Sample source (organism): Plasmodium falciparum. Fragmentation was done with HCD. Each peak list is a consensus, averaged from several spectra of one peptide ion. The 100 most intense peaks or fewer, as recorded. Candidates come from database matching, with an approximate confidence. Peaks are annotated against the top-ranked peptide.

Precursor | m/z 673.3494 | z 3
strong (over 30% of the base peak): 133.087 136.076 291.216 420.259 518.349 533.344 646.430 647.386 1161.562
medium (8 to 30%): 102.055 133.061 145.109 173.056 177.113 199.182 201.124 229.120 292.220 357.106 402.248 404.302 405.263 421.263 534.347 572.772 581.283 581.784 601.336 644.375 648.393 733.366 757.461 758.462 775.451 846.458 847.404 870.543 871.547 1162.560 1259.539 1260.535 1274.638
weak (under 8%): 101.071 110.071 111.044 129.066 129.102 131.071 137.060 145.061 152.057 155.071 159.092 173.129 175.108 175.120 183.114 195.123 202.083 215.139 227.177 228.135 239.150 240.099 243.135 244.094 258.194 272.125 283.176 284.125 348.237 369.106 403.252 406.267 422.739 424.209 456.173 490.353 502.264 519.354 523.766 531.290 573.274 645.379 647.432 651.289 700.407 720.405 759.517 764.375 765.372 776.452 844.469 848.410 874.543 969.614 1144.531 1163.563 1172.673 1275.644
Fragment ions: 291.216 is y1 +K(+144.10), 420.259 is y2 +E, 533.344 is y3 +L, 646.430 is y4 +L, 759.517 is y5 +L, 874.543 is y6 +D, 258.194 is b1 +(+144.10)-I, 405.263 is b2 +F, 518.349 is b3 +I, 647.386 is b4 +E, 775.451 is b5 +Q, 1259.539 is b9, 402.248 is y2-H2O, 844.469 is b6-H3PO4, 1161.562 is b9-H3PO4, 1274.638 is b10-H3PO4, 490.353 is a3, 199.182 is LL-CO internal, 201.124 is DL-CO internal, 215.139 is IE-CO internal, 227.177 is LL internal, 229.120 is DL internal, 243.135 is IE internal, 101.071 is Q immonium, 102.055 is E immonium, 145.109 is intact tag, 292.220 is y1 isotope, 403.252 is y2-H2O isotope, 406.267 is b2 isotope, 421.263 is y2 isotope, 519.354 is b3 isotope, 534.347 is y3 isotope, 647.432 is y4 isotope, 648.393 is b4 isotope, 776.452 is b5 isotope, 1162.560 is b9-H3PO4 isotope, 1163.563 is b9-H3PO4 2nd isotope, 1260.535 is b9 isotope, 1275.644 is b10-H3PO4 isotope
Rank 1: (+144.10)-IFIEQS(+79.97)SDDLLLEK(+144.10)
Confidence in the match: 85%
Next best: (+144.10)-IFIEQSS(+79.97)DDLLLEK(+144.10), 10%
The doubt is over which residue is modified.
Chemical formula: C82[13C]6H145N18[15N]2O31P | Theoretical neutral mass: 2017.0264 Da | Intensity explained: 57% | Order not shown by the fragments: S6-D8